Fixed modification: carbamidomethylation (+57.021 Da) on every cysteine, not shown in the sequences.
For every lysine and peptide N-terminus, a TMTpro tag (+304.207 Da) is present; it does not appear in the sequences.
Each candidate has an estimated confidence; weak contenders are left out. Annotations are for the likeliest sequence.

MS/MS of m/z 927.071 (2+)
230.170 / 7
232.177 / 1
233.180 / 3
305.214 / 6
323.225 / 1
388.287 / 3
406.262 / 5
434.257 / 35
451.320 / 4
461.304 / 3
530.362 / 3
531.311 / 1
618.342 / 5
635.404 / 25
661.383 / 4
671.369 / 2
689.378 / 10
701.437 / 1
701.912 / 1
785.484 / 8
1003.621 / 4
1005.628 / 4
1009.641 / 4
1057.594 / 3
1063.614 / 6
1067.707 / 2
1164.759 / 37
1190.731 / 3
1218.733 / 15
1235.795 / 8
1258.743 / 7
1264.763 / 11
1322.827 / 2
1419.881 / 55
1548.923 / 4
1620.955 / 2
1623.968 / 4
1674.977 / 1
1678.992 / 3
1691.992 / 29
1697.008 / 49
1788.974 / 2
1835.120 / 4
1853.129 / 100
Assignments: y1 (451.320), y3 (635.404), y4 (1067.707), y5 (1164.759), y6 (1235.795), y7 (1322.827), y8 (1419.881), b1 (434.257), b2 (531.311), b3 (618.342), b4 (689.378), b6 (1218.733), b8++ (701.912), y8-H2O++ (701.437), b4-H2O (671.369), a1 (406.262), a4 (661.383), a6 (1190.731), parent (1853.129), internal-PK (530.362), internal-PSAPK (785.484), whole tag (305.214)
Peptide matches:
* EPSAPKPSK	firm
Calculated mass: 1852.1240 Da
Source protein: Caspase-14 (CASP14, A0A9F2R169)
Location: 96-104

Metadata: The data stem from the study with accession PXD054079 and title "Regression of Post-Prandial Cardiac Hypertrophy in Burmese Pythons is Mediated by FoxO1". Taxon: Python bivittatus. Sample conditions: material: heart ventricle tissue; mixed: pooled feeding timepoints (TMT multiplex). Peptides were produced with trypsin as the protease. The measurements were made on Q Exactive HF-X. The software merged each recognised isotope cluster into one peak at charge 1.